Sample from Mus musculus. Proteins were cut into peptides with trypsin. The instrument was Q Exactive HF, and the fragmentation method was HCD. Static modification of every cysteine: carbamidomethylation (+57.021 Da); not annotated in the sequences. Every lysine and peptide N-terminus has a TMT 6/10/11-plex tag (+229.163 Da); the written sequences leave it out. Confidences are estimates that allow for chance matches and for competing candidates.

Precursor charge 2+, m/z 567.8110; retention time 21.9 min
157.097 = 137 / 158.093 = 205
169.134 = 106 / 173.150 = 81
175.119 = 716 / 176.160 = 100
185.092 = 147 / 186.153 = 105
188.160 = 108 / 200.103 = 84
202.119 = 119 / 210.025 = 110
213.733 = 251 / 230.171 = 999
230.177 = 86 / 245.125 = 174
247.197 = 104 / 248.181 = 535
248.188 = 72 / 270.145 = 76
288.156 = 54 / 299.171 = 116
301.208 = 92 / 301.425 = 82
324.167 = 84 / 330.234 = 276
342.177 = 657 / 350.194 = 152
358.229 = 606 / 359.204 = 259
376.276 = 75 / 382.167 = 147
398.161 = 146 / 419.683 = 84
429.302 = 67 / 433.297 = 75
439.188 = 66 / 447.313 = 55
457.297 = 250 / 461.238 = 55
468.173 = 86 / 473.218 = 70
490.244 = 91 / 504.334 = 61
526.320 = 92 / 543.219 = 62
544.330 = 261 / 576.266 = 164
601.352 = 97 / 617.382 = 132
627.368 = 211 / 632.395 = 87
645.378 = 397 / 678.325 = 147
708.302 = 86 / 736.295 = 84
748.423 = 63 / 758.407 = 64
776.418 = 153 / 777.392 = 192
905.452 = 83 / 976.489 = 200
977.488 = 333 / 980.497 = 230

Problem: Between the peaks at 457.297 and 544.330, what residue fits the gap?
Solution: For a gap of 87.033, the match is serine (S), with residue mass 87.032.

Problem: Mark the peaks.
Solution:
175.119 → y_1+
359.204 → y_3+
490.244 → y_4+
678.325 → y_6+
777.392 → y_7+
358.229 → b_1+
457.297 → b_2+
544.330 → b_3+
645.378 → b_4+
776.418 → b_5+
158.093 → y_1-NH3+
245.125 → y_2-NH3+
342.177 → y_3-NH3+
473.218 → y_4-NH3+
526.320 → b_3-H2O+
627.368 → b_4-H2O+
758.407 → b_5-H2O+
330.234 → a_1+
429.302 → a_2+
617.382 → a_4+
748.423 → a_5+
157.097 → int PS-CO
185.092 → int PS
270.145 → int VST-H2O
288.156 → int VST
230.171 → whole tag

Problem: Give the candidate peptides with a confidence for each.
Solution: QVSTMPSR
Assignment confidence: 0.99
Other candidates: none

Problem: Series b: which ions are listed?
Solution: b1, b2, b3, b4 and b5.

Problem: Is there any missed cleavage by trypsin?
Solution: No missed sites.

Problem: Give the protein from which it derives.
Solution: Frmpd3 (Frmpd3, A0A3G0YW97), residues 1191 to 1198.